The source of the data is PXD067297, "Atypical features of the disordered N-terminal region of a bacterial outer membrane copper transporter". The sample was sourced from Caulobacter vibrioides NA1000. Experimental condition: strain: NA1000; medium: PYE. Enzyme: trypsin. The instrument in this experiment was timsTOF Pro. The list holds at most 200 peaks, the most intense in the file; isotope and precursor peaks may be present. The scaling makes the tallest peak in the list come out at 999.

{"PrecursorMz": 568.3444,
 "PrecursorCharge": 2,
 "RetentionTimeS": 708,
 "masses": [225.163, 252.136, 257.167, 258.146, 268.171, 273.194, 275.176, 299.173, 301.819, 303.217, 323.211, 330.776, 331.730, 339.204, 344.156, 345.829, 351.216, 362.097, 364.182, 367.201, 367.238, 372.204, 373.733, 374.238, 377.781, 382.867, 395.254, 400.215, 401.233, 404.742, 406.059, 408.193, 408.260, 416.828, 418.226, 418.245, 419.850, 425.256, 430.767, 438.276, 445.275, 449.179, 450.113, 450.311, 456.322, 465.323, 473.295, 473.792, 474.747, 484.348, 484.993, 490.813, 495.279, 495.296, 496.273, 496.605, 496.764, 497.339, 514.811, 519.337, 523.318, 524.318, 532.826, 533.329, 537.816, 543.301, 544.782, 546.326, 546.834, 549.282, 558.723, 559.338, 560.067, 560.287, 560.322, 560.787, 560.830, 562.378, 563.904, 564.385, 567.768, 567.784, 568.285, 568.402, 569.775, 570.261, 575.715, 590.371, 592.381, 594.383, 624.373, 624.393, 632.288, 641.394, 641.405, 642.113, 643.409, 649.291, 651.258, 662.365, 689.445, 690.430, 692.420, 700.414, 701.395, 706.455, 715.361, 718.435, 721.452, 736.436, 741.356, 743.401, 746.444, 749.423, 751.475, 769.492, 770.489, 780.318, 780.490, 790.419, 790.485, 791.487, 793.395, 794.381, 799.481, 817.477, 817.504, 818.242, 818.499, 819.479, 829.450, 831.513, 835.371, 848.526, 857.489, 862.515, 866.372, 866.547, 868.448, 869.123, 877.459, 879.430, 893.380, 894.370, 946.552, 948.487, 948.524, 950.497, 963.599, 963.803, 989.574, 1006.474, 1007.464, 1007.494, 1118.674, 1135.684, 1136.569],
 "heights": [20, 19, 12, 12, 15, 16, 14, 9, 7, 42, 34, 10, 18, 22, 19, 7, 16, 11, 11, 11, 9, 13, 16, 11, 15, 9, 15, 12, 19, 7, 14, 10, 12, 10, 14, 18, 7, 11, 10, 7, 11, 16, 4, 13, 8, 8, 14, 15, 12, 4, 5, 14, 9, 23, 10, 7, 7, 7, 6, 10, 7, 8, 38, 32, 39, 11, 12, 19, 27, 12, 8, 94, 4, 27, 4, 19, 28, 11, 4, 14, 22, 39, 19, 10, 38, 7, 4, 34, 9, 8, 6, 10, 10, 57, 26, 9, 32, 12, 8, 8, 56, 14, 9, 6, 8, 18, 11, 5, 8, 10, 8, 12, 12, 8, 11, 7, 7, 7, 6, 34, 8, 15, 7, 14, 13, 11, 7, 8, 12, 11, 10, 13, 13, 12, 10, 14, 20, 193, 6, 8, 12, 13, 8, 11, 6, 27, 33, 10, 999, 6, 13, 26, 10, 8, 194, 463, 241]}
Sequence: ATPPKPVAVQK
Reliability: 99%
Elemental formula: C52H90N14O14
Monoisotopic mass: 1134.6761 Da
Share of listed intensity explained: 48%
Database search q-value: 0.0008
Taxon: Caulobacter vibrioides
Observed mass: 1134.674 Da
Peptide ends: one end was not made by the enzyme
Stretches of unproven order: P6-V7, A8-V9
Peaks accounted for: 252.136 -> b3-H2O; 258.146 -> y2-NH3; 275.176 -> y2; 299.173 -> int AVQ; 339.204 -> a4; 367.201 -> b4; 425.256 -> y8-NH3 2+; 445.275 -> y4; 473.792 -> y9-NH3 2+; 495.296 -> b5; 524.318 -> y10-NH3 2+; 532.826 -> y10 2+; 533.329 -> y10 2+ 13C; 559.338 -> precursor-H2O 2+; 592.381 -> int PKPVAV; 624.373 -> y6-NH3; 641.394 -> y6; 769.492 -> y7; 866.547 -> y8; 963.599 -> y9; 989.574 -> b10; 1135.684 -> precursor